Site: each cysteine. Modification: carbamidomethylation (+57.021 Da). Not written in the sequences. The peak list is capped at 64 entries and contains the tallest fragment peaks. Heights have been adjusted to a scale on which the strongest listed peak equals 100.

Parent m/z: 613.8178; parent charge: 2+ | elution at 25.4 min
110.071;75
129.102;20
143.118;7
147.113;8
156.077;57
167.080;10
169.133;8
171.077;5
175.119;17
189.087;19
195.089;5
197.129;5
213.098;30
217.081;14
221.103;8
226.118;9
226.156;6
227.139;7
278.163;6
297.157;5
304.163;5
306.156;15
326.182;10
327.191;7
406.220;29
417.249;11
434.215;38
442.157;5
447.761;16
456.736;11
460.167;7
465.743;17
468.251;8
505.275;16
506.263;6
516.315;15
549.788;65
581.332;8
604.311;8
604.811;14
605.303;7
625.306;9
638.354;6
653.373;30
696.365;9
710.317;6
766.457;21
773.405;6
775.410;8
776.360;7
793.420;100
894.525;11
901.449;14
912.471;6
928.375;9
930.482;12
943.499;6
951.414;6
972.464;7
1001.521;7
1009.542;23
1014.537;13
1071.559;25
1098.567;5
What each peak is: 156.077 is y1 | 213.098 is y2 | 326.182 is y3 | 696.365 is y7 | 793.420 is y8 | 930.482 is y9 | 465.743 is y9^2 | 1001.521 is y10 | 1098.567 is y11 | 549.788 is y11^2 | 226.118 is b3 | 297.157 is b4 | 434.215 is b5 | 901.449 is b10 | 1014.537 is b11 | 1071.559 is b12 | 195.089 is y2-H2O | 775.410 is y8-H2O | 912.471 is y9-H2O | 456.736 is y9-H2O^2 | 406.220 is a5 | 604.811 is precursor-H2O^2 | 605.303 is precursor-NH3^2 | 306.156 is PAH internal | 581.332 is PGLAEL internal | 110.071 is immonium H
Rank 1: GAPAHPGLAELGH
Estimated confidence: 0.99
Also possible: none
Chemical formula: C54H83N17O16
Precursor error: +0.6 ppm
Backbone bonds with an ion: 8 of 12
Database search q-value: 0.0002
Termini: one end was not made by the enzyme
Order not fixed by the main ion series: G1-A2, G7-E10

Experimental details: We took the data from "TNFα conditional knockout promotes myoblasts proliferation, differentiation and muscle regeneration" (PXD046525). Organism of origin: Mus musculus. The study asks how loss of TNFα in muscle affects myoblast differentiation and which proteins in the TNFα pathway change. Primary myoblasts from floxed control and TNFα conditional knockout mice were differentiated for 2 days, and their nuclear and cytoplasmic proteins were profiled separately. Protease used: trypsin. Instrument and fragmentation method: Orbitrap Exploris 480, HCD.